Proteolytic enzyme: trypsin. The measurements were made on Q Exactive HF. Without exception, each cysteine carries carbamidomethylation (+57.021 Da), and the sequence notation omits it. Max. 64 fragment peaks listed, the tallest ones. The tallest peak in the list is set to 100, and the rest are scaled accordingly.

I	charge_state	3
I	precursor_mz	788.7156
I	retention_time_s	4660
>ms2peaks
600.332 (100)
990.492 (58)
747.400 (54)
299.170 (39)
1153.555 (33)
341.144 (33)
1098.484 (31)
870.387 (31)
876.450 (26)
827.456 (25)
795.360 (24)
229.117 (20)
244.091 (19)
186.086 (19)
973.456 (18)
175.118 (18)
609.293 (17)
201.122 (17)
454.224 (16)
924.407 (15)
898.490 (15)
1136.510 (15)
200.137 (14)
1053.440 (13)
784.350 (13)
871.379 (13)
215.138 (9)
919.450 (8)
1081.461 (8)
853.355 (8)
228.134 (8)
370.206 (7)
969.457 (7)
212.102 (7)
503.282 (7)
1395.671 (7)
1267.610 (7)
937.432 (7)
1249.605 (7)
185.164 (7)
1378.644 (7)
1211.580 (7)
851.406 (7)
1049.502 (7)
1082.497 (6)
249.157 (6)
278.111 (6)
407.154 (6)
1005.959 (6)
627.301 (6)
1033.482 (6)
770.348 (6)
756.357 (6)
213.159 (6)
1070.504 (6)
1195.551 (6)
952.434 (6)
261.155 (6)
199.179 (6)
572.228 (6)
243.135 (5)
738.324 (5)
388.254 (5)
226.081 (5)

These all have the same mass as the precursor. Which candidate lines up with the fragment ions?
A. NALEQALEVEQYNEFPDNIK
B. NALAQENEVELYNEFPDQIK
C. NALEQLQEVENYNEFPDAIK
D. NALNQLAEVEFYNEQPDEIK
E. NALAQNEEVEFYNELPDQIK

Answer: B
b and y ion matches: 5 for A, 16 for B, 3 for C, 3 for D and 10 for E.

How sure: 99%
Peak assignments: y3 (388.254), y4 (503.282), y5 (600.332), y6 (747.400), y7 (876.450), y8 (990.492), y9 (1153.555), y11 (1395.671), y17^2 (1033.482), b2 (186.086), b3 (299.170), b4 (370.206), b6 (627.301), b8 (870.387), b9 (969.457), b10 (1098.484), b11 (1211.580), y4-H2O^2 (243.135), y8-NH3 (973.456), y9-NH3 (1136.510), y10-NH3 (1249.605), y11-NH3 (1378.644), b6-H2O (609.293), b8-NH3 (853.355), b9-NH3 (952.434), b10-NH3 (1081.461), a10 (1070.504), internal EV-CO (201.122), internal EN-H2O (226.081), internal EV (229.117), internal EN (244.091), internal YN (278.111), internal PDQ (341.144), internal YNE (407.154), internal PDQI (454.224)